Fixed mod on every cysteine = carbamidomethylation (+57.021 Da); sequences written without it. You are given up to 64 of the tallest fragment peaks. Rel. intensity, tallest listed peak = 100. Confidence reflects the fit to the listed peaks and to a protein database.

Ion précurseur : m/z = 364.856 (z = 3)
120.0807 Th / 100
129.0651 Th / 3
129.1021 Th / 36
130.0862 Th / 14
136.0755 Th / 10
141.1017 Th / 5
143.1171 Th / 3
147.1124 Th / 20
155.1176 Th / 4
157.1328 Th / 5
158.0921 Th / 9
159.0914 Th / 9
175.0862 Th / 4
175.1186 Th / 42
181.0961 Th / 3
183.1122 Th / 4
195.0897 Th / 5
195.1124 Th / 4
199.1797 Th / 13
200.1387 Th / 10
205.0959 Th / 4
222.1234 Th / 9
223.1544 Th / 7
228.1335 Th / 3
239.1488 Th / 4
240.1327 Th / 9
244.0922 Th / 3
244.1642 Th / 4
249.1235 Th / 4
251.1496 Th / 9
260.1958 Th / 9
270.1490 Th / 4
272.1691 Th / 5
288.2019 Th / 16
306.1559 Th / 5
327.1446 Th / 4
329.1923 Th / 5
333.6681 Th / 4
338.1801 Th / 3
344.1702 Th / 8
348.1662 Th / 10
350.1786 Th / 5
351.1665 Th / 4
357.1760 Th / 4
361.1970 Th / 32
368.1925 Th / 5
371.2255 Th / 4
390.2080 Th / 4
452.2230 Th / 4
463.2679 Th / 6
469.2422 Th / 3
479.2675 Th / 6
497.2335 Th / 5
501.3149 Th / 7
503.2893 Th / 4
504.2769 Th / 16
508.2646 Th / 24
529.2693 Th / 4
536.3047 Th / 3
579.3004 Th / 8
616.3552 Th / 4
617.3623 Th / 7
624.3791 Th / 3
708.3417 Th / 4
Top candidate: QKQEAFWR - 99%
Molecular formula: C50H73N15O13 | Calculated mass: 1091.5512 Da | Share of listed intensity explained: 43% | Backbone bonds with an ion: 5 of 7 | Neutral mass: 1091.546 Da | Order not fixed by the main ion series: Q1-Q3
Fragment assignments: [(120.0807, "b2-H2O 2+"), (158.0921, "y1-NH3"), (159.0914, "Imm-W"), (175.1186, "y1"), (239.1488, "b2-H2O"), (240.1327, "b2-NH3"), (249.1235, "b4-NH3 2+"), (344.1702, "y2-NH3"), (361.1970, "y2"), (368.1925, "b3-NH3"), (497.2335, "b4-NH3"), (508.2646, "y3"), (579.3004, "y4"), (708.3417, "y5")]

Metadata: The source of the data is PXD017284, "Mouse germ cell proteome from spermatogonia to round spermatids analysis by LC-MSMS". In terms of species, the sample is from Mus musculus. Recorded for this sample: material: male germ cells; fraction: fraction 3. Proteins were cut into peptides with trypsin. Instrument: Q Exactive HF; fragmentation: HCD.